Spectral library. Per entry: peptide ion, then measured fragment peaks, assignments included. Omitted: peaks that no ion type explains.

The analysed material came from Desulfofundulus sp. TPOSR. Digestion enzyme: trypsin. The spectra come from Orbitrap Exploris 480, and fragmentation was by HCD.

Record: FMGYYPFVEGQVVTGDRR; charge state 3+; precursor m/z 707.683
921.965 <100> "y16++"
730.389 <94> "y13++"
120.081 <46> "Imm-F"
251.122 <43> "a2"
811.922 <38> "y14++"
104.053 <19> "Imm-M"
331.222 <16> "y2"
336.139 <15> "b3"
987.494 <14> "y17++"
136.076 <14> "Imm-Y"
279.117 <14> "b2"
893.456 <11> "y15++"
721.878 <8> "y13-NH3++"
681.865 <6> "y12++"
175.120 <6> "y1"
494.273 <6> "y9++"
803.414 <5> "y14-NH3++"
352.131 <5> "internal MGY"
608.331 <4> "y11++"
ID confidence: firm

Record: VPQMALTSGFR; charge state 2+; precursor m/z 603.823
554.286 <100> "y10++"
882.455 <89> "y8"
751.413 <59> "y7"
1010.514 <54> "y9"
226.120 <48> "internal PQ"
680.375 <34> "y6"
567.292 <32> "y5"
545.773 <23> "y10-NH3++"
496.755 <18> "y9-H2O++"
101.071 <18> "Imm-Q"
993.492 <15> "y9-NH3"
169.134 <14> "a2"
197.129 <14> "b2"
175.120 <12> "y1"
357.161 <11> "internal PQM"
466.240 <10> "y4"
1107.563 <10> "y10"
120.081 <10> "Imm-F"
198.125 <9> "internal PQ-CO"
325.188 <8> "b3"
215.140 <6> "internal LT"
456.227 <5> "b4"
992.506 <5> "y9-H2O"
527.270 <5> "b5"
359.196 <5> "internal LTSG"
545.284 <5> "y10-H2O++"
ID confidence: firm

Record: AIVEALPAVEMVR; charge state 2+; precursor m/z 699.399
801.432 <100> "y7"
1114.596 <23> "y10"
985.555 <20> "y9"
185.129 <19> "b2"
914.516 <18> "y8"
300.157 <16> "internal VEA"
484.279 <14> "b5"
157.134 <13> "a2"
1213.665 <11> "y11"
413.241 <9> "b4"
229.120 <8> "internal VE"
284.198 <7> "b3"
401.221 <5> "y7++"
456.283 <4> "a5"
704.378 <3> "y6"
175.119 <3> "y1"
597.358 <2> "b6"
784.407 <2> "y7-NH3"
201.123 <2> "internal VE-CO"
201.088 <2> "internal EA"
314.173 <2> "internal EAL"
569.367 <2> "a6"
405.228 <2> "y3"
633.340 <2> "y5"
1096.582 <1> "y10-H2O"
534.275 <1> "y4"
ID confidence: firm